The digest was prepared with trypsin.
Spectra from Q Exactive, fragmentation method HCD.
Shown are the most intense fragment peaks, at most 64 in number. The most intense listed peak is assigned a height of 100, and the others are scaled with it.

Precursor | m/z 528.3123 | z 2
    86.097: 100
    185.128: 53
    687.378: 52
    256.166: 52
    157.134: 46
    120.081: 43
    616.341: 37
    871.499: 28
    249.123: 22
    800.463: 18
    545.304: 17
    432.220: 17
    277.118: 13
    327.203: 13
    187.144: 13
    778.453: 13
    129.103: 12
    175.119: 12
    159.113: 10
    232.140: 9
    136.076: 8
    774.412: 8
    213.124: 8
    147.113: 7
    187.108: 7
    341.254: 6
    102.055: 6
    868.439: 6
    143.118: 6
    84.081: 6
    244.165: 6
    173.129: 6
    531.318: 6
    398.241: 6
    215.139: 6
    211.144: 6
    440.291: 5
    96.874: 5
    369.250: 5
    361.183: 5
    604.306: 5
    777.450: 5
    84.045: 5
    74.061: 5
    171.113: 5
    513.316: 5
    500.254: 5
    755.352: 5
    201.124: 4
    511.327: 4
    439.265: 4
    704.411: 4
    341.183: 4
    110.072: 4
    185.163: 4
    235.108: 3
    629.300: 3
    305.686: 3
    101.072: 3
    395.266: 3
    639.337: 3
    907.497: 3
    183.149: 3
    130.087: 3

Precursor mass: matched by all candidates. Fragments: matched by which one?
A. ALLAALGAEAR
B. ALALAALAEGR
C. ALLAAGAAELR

B, ALALAALAEGR.

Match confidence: 90%
Annotated peaks: 86.097 -> Imm-L/I, 185.128 -> b2, 687.378 -> y7, 256.166 -> b3, 157.134 -> a2, 616.341 -> y6, 871.499 -> y9, 800.463 -> y8, 545.304 -> y5, 432.220 -> y4, 327.203 -> int ALAA, 175.119 -> y1, 232.140 -> y2, 341.254 -> a4, 102.055 -> Imm-E, 440.291 -> b5, 369.250 -> b4, 361.183 -> y3, 84.045 -> Imm-E-H2O, 511.327 -> b6